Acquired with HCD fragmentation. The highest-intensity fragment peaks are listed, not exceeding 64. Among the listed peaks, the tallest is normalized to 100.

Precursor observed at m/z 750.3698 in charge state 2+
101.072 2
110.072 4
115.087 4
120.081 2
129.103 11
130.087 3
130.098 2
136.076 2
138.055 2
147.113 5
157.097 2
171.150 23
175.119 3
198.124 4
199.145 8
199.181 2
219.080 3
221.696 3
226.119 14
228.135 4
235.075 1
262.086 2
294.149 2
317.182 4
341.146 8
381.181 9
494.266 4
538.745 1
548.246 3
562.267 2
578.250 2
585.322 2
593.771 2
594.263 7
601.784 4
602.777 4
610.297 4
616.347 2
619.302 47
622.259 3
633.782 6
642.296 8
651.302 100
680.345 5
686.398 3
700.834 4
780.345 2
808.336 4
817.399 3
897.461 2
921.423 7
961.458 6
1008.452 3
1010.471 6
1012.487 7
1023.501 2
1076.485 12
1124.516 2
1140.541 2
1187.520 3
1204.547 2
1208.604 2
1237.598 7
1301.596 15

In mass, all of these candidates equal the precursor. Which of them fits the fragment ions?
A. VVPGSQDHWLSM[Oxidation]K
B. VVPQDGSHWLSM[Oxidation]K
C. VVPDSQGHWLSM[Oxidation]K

B fits best.

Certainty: very strong, 99%
Fragment annotation:
mz,ion
651.302,y11^2
619.302,y11-64^2
171.150,a2
1301.596,y11
226.119,internal-PQ
1076.485,y9
129.103,y1-18
381.181,y3
341.146,internal-PQD
642.296,y11-18^2
199.145,b2
594.263,y10-17^2
1237.598,y11-64
1012.487,y9-64
961.458,y8
147.113,y1
680.345,y5
602.777,y10^2
198.124,internal-PQ-28
110.072,imm(H)
494.266,y4
317.182,y3-64
700.834,y12^2
130.087,y1-17
622.259,internal-PQDGSH
817.399,y6
1187.520,y10-17
294.149,y2
616.347,y5-64
897.461,y8-64
1204.547,y10
593.771,y10-18^2
1140.541,y10-64
101.072,imm(Q)
538.745,y9^2
235.075,internal-SM[Oxidation]